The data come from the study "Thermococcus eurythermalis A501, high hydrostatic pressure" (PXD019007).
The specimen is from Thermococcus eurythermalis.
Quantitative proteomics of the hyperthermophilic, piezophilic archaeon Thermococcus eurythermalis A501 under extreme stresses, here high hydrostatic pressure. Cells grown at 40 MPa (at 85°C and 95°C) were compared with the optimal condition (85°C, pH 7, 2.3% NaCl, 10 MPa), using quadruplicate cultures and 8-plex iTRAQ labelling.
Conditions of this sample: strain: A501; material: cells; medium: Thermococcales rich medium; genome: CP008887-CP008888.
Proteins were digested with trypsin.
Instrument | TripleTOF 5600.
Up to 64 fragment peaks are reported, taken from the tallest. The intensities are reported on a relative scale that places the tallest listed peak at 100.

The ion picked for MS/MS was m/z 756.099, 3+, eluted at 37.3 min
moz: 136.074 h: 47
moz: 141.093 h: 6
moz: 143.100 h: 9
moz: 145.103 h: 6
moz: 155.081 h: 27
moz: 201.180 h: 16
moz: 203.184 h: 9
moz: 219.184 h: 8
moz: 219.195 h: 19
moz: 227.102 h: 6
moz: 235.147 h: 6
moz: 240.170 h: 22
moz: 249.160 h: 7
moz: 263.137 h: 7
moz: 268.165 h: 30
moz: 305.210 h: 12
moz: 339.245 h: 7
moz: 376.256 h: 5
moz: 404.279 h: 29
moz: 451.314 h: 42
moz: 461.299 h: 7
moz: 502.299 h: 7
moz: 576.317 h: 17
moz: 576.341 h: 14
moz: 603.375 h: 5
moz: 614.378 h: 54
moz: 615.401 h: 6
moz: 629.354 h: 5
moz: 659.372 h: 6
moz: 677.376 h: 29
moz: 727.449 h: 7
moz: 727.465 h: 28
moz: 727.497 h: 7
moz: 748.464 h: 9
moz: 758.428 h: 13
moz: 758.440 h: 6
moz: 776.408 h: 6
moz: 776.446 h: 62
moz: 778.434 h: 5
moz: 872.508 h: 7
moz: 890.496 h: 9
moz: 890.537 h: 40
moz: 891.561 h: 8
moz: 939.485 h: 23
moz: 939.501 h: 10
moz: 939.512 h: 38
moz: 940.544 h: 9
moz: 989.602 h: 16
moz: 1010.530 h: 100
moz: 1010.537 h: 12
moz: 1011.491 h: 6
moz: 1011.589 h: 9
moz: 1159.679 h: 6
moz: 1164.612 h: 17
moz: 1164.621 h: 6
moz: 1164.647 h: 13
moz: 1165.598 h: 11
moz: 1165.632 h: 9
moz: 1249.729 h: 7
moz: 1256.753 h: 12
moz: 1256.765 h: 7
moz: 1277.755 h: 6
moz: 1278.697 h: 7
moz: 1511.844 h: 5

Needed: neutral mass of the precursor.
A neutral mass of 2265.275 Da follows from (m/z − 1.00728) × 3.

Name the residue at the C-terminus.
Lysine, K.

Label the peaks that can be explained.
451.314 y1 +K(+304.21), 614.378 y2 +Y, 727.465 y3 +L, 890.537 y4 +Y, 989.602 y5 +V, 1256.753 y8 +PGI, 404.279 b1 +(+304.21)-V, 461.299 b2 +G, 677.376 b4 +DT, 776.446 b5 +V, 939.512 b6 +Y, 1010.537 b7 +A, 1164.621 b9 +PG, 659.372 b4-H2O, 758.440 b5-H2O, 155.081 int. PG, 263.137 int. VY, 268.165 int. PGI, 136.074 Y immonium, 305.210 intact tag

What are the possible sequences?
(+304.21)-VGDTVYAPGIVYLYK(+304.21)
Conf.: 99%

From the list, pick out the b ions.
b1, b2, b4, b5, b6, b7 and b9.

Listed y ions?
y1, y2, y3, y4, y5 and y8.

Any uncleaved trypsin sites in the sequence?
Zero missed sites.